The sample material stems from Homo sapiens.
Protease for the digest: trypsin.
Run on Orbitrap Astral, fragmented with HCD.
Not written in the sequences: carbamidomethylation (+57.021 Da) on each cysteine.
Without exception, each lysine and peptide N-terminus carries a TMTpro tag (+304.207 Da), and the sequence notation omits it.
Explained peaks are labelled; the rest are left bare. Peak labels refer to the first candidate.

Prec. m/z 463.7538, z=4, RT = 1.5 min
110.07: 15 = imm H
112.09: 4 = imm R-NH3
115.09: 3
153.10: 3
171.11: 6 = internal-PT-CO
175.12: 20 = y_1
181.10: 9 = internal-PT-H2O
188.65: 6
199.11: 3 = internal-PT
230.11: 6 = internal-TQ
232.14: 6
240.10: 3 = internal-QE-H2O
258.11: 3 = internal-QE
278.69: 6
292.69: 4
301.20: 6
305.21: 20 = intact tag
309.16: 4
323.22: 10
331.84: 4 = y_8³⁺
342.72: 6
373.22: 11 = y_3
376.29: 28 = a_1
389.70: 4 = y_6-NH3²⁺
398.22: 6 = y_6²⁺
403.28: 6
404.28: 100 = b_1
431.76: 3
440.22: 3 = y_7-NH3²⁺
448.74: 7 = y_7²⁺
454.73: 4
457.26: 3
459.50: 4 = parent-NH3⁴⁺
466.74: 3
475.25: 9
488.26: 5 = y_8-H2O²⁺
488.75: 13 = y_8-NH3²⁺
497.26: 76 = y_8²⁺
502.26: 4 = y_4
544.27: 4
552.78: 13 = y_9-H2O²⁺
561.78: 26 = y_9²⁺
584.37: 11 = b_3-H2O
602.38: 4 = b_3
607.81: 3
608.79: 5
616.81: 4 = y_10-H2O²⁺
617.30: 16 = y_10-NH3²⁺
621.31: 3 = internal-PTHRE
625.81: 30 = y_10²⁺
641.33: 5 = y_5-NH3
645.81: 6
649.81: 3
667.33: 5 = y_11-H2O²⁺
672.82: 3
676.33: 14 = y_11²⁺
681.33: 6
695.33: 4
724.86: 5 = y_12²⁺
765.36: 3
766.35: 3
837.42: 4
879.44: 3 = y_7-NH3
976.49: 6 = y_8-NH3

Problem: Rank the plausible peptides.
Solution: VPTQEPTHREPTR
Match probability: 0.99
Close rivals: -

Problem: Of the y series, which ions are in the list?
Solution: y1, y3, y4, y6, y7, y8, y9, y10, y11 and y12.

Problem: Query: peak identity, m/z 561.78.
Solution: What appears at m/z 561.78 is y_9²⁺, namely the last 9 residues (EPTHREPTR), charge 2+.

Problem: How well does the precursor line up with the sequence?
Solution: The calculated m/z is 463.7554, so the error is -3.4 ppm.